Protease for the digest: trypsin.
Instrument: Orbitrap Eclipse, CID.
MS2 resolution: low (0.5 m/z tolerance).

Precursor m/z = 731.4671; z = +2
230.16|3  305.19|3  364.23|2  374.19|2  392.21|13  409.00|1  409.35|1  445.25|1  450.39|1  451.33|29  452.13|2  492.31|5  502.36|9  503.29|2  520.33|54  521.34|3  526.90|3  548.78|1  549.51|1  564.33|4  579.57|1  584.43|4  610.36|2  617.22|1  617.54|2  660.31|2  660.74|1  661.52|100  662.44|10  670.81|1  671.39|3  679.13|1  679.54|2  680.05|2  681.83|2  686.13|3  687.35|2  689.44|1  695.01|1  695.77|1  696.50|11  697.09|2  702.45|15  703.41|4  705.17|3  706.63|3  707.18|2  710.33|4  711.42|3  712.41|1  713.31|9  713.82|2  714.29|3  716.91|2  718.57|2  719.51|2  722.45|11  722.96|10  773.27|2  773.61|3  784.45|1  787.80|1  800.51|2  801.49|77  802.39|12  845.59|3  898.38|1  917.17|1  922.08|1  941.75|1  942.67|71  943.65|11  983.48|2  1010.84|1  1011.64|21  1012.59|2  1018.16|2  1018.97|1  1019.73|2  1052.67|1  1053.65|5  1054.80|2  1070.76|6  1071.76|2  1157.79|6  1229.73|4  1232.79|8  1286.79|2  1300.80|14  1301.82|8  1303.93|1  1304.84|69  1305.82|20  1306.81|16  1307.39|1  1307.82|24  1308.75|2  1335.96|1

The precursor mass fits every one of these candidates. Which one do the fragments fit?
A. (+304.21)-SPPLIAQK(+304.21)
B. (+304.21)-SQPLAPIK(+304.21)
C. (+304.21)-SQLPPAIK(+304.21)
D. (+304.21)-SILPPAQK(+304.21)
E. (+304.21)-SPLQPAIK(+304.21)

B ((+304.21)-SQPLAPIK(+304.21)).

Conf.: 0.99
Interpreted peaks: y3 (661.52) | b5 (801.49) | y6 (942.67) | b2 (520.33) | y1 (451.33) | b7 (1011.64) | a4 (702.45) | b1 (392.21) | b5 isotope (802.39) | parent-H2O++ (722.45) | y6 isotope (943.65) | y3 isotope (662.44) | b2-H2O (502.36) | y7 (1070.76) | a2 (492.31) | y7-NH3 (1053.65) | y2 (564.33) | y5 (845.59) | b2 isotope (521.34) | b7 isotope (1012.59) | y7 isotope (1071.76) | y7-NH3 isotope (1054.80)